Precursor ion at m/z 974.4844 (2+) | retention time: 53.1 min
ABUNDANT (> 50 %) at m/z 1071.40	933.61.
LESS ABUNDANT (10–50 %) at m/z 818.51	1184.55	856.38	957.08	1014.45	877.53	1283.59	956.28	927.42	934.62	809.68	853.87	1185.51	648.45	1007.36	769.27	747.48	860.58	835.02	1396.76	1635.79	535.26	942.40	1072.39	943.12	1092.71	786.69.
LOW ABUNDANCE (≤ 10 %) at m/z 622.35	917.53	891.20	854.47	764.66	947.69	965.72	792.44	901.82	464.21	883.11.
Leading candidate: QIAPAALVLGSASM(+15.99)GNEM(+15.99)R, probability 99%
Modified residues: oxidation on M14 and oxidation on M18; Molecular formula: C80H138N24O28S2; Calculated monoisotopic mass: 1946.9554 Da; Precursor mass error: -0.6 ppm; Neutral mass: 1946.954 Da
Peaks accounted for: 464.21 b5-NH3, 535.26 b6-NH3, 622.35 y5, 648.45 b7-NH3, 747.48 b8-NH3, 764.66 b8, 769.27 y6, 818.51 y16^2, 853.87 y17^2, 856.38 y7, 860.58 b9-NH3, 877.53 b9, 917.53 b10-NH3, 927.42 y8, 934.62 b10, 965.72 precursor-H2O^2, 1014.45 y9, 1071.40 y10, 1072.39 y10 13C, 1092.71 b12, 1184.55 y11, 1185.51 y11 13C, 1283.59 y12, 1396.76 y13, 1635.79 y16

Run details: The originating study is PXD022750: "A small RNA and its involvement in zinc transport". The sample was obtained from Haloferax volcanii. Cells lysed by sonication; cytosolic and membrane fractions separated by ultracentrifugation; 20 µg protein by 1D SDS-PAGE, 10 gel slices, in-gel trypsin digestion; C18 nano-LC (EASY-nLC II), 86 min gradient, LTQ Orbitrap Velos Pro, label-free. Experimental condition: strain: H66; genotype: wild type; material: cells; extract: cytosolic fraction; medium: Hv-Ca medium with uracil; time: exponential phase (OD650 0.6-0.74). The proteins underwent trypsin digestion. Measured on LTQ Orbitrap Velos (CID). Fragment masses are of low resolution, good to about 0.5 m/z.